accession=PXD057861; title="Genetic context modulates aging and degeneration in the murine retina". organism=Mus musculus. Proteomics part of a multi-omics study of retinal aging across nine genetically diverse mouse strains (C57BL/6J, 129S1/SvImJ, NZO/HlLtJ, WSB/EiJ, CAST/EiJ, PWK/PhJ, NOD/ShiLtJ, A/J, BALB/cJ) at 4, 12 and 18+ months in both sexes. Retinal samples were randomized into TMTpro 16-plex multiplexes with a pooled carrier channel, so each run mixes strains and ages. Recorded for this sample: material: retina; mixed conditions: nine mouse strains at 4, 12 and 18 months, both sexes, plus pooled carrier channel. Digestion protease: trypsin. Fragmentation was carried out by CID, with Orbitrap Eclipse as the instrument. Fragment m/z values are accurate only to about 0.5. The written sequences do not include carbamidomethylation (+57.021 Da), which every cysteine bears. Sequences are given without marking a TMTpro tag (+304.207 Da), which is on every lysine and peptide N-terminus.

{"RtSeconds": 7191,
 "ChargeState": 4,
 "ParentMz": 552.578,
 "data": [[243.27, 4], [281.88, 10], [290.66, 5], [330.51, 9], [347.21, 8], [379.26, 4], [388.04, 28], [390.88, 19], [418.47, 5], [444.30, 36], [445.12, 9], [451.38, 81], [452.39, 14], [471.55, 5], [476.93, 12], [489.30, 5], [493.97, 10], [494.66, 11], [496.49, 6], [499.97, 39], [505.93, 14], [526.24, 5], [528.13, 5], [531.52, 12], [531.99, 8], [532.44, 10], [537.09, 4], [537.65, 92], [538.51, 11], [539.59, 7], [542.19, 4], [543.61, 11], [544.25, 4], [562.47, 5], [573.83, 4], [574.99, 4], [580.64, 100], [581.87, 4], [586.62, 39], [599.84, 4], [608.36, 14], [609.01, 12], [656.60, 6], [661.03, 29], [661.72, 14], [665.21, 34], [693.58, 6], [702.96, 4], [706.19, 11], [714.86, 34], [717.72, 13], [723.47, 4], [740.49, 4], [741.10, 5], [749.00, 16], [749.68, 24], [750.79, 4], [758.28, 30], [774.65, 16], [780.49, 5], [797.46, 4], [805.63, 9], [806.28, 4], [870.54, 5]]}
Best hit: LNQNLNDVLVSLEK 99%
Modifications: only the fixed ones; Chemical formula: C85[13C]14H169N21[15N]4O30; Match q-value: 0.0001; From protein: Myc box-dependent-interacting protein 1 (Bin1, O08539); Position in protein: 259-272; Precursor neutral mass: 2206.283 Da; Order taken from the database: N2-N4, N6-V8
Ion assignments:
451.38: y1
580.64: y2
693.58: y3
780.49: y4
390.88: y4 2+
661.03: y9 2+
717.72: y10 2+
418.47: b1
608.36: b8 2+
665.21: b9 2+
714.86: b10 2+
758.28: b11 2+
562.47: y2-H2O
805.63: b12-H2O 2+
774.65: b4 or y11 2+
452.39: y1 iso1